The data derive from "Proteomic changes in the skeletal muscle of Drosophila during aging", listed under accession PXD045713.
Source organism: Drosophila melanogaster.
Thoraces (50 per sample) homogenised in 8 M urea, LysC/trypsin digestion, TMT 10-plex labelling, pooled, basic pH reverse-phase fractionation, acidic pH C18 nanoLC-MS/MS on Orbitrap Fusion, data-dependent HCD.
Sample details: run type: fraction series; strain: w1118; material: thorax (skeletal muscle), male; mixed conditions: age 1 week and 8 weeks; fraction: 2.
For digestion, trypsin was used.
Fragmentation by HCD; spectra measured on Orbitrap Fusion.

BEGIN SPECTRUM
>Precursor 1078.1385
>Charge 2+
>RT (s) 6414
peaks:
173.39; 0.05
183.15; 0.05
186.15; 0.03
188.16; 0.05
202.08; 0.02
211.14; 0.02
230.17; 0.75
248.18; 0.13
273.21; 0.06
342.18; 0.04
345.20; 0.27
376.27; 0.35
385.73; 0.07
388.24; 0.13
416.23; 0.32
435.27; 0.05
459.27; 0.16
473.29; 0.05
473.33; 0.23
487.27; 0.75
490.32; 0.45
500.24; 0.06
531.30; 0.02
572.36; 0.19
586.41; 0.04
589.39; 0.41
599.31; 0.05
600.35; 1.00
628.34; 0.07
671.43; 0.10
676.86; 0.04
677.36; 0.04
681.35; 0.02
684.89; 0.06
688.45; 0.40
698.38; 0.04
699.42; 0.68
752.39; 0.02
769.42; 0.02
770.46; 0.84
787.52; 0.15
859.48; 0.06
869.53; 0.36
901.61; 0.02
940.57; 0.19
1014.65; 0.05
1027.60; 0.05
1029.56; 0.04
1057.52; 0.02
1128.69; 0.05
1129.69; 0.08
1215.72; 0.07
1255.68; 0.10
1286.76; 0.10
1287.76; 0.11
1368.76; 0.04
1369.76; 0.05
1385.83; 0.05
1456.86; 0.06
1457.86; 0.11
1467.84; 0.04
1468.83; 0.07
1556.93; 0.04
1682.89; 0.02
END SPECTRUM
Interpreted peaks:
- y1, 376.27
- y2, 490.32
- y3, 589.39
- y4, 688.45
- y5, 787.52
- y7, 1014.65
- y8, 1128.69
- y9, 1215.72
- y10, 1286.76
- y11, 1385.83
- y12, 1456.86
- b1, 345.20
- b2, 416.23
- b3, 487.27
- b4, 600.35
- b5, 699.42
- b6, 770.46
- b7, 869.53
- b8, 940.57
- b9, 1027.60
- b11, 1255.68
- b12, 1368.76
- b13, 1467.84
- y2-NH3, 473.29
- y3-NH3, 572.36
- y4-NH3, 671.43
- a2, 388.24
- a3, 459.27
- internal-SN, 202.08
- internal-NNL, 342.18
- cleaved tag, 230.17
- y10 isotope, 1287.76
- b12 isotope, 1369.76
- y12 isotope, 1457.86
- b13 isotope, 1468.83
Best candidate: (tmt)-DAALVAVASNNLVVVNK(tmt)
Probability: 90%
PTMs: a TMT 6/10/11-plex tag on the N-terminus and a TMT 6/10/11-plex tag on K17
Chemical formula: C90[13C]8H169N23[15N]2O28
Calculated monoisotopic mass: 2154.2778 Da
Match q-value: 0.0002
Taxon: Drosophila melanogaster